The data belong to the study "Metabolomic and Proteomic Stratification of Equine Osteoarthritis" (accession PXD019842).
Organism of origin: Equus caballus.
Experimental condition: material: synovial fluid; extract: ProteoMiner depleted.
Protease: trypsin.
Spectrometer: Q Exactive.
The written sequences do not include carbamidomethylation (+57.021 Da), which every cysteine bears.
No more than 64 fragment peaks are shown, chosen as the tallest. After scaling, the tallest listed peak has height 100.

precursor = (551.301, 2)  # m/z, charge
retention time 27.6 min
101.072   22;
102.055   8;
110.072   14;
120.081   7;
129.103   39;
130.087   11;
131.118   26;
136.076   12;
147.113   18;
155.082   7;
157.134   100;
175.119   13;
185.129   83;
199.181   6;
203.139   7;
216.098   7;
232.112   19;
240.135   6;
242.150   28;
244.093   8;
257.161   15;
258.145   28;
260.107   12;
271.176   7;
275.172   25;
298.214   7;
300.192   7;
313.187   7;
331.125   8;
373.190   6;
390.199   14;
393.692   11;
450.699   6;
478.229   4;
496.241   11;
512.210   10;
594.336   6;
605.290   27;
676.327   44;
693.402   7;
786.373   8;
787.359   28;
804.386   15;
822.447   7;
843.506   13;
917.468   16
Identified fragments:
y1: 147.11
y2: 275.17
y3: 390.20
y5: 605.29
y6: 676.33
y7: 804.39
y8: 917.47
b2: 185.13
b3: 298.21
y1-H2O: 129.10
y1-NH3: 130.09
y2-H2O: 257.16
y2-NH3: 258.15
y7-H2O: 786.37
y7-NH3: 787.36
y7-H2O 2+: 393.69
a2: 157.13
internal-SQ: 216.10
internal-LQ: 242.15
internal-QD: 244.09
internal-LQA: 313.19
internal-SQD: 331.13
Imm-Q: 101.07
Sequences that fit:
* ALLQASQDQK - 0.99
Formula: C46H80N14O17 | Calculated monoisotopic mass: 1100.5826 Da | Cleavages seen: 7 of 9 | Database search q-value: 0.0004 | Protein: Moesin (MSN, A0A3Q2HM18) | Protein positions: 406-415 | Organism: Equus caballus | Observed mass: 1100.587 Da | Stretches of unproven order: A1-L2, S6-Q7